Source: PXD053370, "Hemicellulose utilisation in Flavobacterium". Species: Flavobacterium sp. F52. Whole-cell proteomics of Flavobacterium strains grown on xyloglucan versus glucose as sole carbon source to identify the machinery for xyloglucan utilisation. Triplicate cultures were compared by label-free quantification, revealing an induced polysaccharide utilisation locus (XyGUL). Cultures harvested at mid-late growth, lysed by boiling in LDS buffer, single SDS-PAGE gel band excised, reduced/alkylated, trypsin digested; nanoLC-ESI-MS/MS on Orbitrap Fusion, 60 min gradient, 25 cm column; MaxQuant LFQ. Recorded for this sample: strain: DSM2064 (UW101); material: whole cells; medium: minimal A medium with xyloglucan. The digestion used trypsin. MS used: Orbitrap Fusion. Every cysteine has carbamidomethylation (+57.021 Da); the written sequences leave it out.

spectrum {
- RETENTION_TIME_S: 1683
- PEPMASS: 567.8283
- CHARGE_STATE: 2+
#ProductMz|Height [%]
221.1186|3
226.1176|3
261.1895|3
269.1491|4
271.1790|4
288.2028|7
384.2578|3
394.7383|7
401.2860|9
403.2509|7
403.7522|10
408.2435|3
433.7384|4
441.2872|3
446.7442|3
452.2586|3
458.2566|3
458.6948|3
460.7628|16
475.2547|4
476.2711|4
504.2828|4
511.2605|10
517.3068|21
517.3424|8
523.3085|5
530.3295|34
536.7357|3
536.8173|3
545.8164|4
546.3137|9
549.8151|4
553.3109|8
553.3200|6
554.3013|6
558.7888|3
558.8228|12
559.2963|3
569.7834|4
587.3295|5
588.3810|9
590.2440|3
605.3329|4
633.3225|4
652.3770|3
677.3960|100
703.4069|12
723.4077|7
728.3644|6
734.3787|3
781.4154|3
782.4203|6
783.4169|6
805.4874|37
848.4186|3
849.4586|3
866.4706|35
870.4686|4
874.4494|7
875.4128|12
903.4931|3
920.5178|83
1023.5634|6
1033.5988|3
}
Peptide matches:
1. TLDKFEIIR 0.99
Mods: none
Formula: C52H87N13O15
Theoretical neutral mass: 1133.6445 Da
Precursor error: -2.1 ppm
Matched intensity: 60%
Bond coverage: 7 of 8
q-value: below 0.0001
Precursor neutral mass: 1133.642 Da
Order not fixed by the main ion series: I8-R9
Assignments:
ion	m/z
b4-NH3++	221.1186
y2-NH3	271.1790
y2	288.2028
y3-NH3	384.2578
y6-NH3++	394.7383
y3	401.2860
y6++	403.2509
y7-NH3++	452.2586
b4	458.2566
y7++	460.7628
int(LDKF)	504.2828
y8++	517.3068
y4	530.3295
p-H2O++	558.8228
b5-H2O	587.3295
b5	605.3329
y5	677.3960
b6	734.3787
y6	805.4874
y7-NH3	903.4931
y7	920.5178
y8	1033.5988